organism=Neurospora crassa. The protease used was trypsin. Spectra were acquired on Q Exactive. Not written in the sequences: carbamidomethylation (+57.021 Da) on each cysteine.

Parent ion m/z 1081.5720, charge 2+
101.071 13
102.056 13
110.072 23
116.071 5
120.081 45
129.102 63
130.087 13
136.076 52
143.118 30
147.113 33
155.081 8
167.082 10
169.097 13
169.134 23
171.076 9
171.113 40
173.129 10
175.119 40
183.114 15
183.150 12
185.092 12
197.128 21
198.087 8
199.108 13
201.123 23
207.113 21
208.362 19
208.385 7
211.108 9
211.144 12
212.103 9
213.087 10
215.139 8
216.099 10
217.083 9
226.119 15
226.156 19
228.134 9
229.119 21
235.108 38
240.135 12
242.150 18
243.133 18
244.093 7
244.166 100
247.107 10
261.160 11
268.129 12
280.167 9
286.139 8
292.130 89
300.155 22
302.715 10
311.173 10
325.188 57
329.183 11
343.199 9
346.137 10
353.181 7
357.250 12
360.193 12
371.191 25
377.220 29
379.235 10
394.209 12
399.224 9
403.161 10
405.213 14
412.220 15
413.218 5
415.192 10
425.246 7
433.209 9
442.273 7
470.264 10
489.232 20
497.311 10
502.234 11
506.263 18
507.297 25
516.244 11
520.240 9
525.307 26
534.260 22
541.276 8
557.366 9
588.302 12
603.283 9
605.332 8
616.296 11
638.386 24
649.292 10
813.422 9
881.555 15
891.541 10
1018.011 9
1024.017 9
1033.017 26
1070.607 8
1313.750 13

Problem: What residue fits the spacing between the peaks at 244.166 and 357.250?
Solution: The distance between the peaks is 113.084, which fits the residue mass of leucine or isoleucine (L/I), 113.084.

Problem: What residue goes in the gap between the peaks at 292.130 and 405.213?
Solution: Subtraction gives 113.083, which matches the residue mass of leucine or isoleucine (L/I) (113.084).

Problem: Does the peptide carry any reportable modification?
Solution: No, none to report.

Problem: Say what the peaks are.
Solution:
y_2+: 244.166
b_3+: 292.130
y_1-H2O+: 129.102
internal PVQ: 325.188
imm. Y: 136.076
imm. F: 120.081
b_2+: 235.108
y_1+: 147.113
a_4+: 377.220
internal PVQSL: 525.307
internal AGLE: 371.191
internal PVQSLI: 638.386
internal GLE: 300.155
b_5+: 534.260
a_2+: 207.113
y_2-H2O+: 226.156
internal AGL: 242.150
a_5+: 506.263
y_8+: 881.555
internal PVQS: 412.220
b_4+: 405.213
y_12+: 1313.750
imm. E: 102.056
imm. Q: 101.071
y_1-NH3+: 130.087
y_3+: 357.250
internal SPT-H2O: 268.129
internal QSL: 329.183
b_5-H2O+: 516.244
internal QSL-H2O: 311.173
internal GLEV: 399.224
internal PTSF: 433.209
y_5+: 557.366
internal SPT: 286.139

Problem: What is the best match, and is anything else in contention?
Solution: YAGLEVESPTSFPVQSLIPK, confident